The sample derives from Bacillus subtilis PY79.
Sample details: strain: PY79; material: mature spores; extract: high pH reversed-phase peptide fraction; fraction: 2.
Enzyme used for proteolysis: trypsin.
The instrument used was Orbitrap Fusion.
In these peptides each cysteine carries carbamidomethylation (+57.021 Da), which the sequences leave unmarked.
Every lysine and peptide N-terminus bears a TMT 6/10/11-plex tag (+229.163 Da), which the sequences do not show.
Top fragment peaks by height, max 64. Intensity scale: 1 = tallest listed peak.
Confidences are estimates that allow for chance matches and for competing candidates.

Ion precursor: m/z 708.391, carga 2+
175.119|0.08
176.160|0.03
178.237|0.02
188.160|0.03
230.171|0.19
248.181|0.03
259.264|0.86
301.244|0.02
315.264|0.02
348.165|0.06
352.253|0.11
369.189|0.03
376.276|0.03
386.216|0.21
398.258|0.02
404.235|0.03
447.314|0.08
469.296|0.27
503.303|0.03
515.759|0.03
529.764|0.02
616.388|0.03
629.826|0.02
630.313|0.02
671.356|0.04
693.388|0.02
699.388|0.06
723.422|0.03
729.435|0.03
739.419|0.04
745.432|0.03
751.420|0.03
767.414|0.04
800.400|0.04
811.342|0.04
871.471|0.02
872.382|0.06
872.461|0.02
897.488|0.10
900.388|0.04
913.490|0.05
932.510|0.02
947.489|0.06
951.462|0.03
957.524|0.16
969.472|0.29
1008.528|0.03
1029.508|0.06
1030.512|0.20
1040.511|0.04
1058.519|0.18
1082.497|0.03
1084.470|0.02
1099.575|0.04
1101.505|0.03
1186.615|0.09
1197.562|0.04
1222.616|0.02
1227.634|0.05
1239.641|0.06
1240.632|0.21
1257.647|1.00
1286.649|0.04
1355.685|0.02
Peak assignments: 376.276 = y1 +K | 447.314 = y2 +A | 671.356 = y4 +SD(na) | 800.400 = y5 +E | 913.490 = y6 +L | 1099.575 = y8 +SV | 404.235 = b2 +SS | 503.303 = b3 +V | 616.388 = b4 +L | 745.432 = b5 +E | 969.472 = b7 +SD(na) | 1040.511 = b8 +A | 951.462 = b7-H2O | 699.388 = parent-H2O 2+ | 230.171 = tag ion
Candidates, best first: {"SSVLESDAK with a sodium ion in place of a proton (+21.982 Da); the site is not settled": "uncertain"}